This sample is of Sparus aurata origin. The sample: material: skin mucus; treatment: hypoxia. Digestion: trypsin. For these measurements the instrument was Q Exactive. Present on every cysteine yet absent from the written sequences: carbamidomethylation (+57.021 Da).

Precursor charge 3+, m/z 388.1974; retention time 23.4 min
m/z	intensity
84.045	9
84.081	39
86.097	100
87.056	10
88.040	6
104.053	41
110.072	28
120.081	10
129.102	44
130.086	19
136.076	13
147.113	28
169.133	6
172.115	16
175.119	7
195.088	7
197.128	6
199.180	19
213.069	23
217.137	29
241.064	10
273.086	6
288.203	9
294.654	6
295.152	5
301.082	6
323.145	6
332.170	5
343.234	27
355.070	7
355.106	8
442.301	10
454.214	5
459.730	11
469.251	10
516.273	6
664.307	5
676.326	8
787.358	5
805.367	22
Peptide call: MLIEDREEK
Estimated confidence: firm, 99%
Mods: none
Molecular formula: C48H83N13O18S
Precursor mass error: +0.3 ppm
Bond coverage: 5 of 8
Protein match: Inter-alpha-trypsin inhibitor heavy chain H3 (ITIH3, A0A671VC43)
Measured neutral mass: 1161.570 Da
Order not fixed by the main ion series: D5-E8
Explained peaks:
immonium E-H2O 84.045
immonium K-NH3 84.081
immonium L/I 86.097
immonium D 88.040
immonium M 104.053
y_1-H2O 129.102
y_1-NH3 130.086
y_1 147.113
a_2 217.137
y_7^2+ 459.730
b_4-H2O 469.251
y_8^2+ 516.273
y_5 676.326
y_6-H2O 787.358
y_6 805.367